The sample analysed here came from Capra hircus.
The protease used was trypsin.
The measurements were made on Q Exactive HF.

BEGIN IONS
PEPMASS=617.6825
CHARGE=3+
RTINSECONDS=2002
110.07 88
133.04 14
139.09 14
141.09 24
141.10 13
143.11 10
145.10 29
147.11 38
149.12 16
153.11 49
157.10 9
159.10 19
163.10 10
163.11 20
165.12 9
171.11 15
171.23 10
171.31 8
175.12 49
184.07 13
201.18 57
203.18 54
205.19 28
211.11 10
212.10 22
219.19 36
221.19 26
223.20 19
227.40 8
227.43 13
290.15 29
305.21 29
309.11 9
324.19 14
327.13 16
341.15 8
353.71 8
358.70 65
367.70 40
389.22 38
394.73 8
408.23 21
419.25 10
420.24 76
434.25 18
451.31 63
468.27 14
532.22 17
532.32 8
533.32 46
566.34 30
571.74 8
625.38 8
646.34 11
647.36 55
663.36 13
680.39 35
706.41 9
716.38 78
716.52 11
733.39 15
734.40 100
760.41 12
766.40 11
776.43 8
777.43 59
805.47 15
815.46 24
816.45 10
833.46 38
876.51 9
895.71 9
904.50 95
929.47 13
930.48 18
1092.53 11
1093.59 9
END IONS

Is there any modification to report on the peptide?
Yes; an iTRAQ 8-plex tag on the N-terminus and an iTRAQ 8-plex tag on K12.

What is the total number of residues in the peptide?
The peptide has 12 residues.

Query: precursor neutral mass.
(m/z − 1.00728) × 3 = 1850.026 Da.

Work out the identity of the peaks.
| m/z | ion |
|---|---|
| 305.21 | intact tag |
| 327.13 | int. PND |
| 389.22 | y4^2+ |
| 420.24 | b1 |
| 451.31 | y1 |
| 533.32 | b2 |
| 566.34 | y2 |
| 647.36 | b3 |
| 663.36 | y3-NH3 |
| 680.39 | y3 |
| 716.38 | b4-H2O |
| 734.40 | b4 |
| 760.41 | y4-NH3 |
| 777.43 | y4 |
| 805.47 | a5 |
| 815.46 | b5-H2O |
| 816.45 | b5-NH3 |
| 833.46 | b5 |
| 876.51 | a6 |
| 904.50 | b6 |

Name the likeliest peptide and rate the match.
(itraq8)-DINSVAVAPNDK(itraq8) (prob. 99%)

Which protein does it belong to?
Transducin beta-like protein 3 (TBL3, A0A452DVP0), residues 494 to 505 (other genes whose proteins hold it: 3).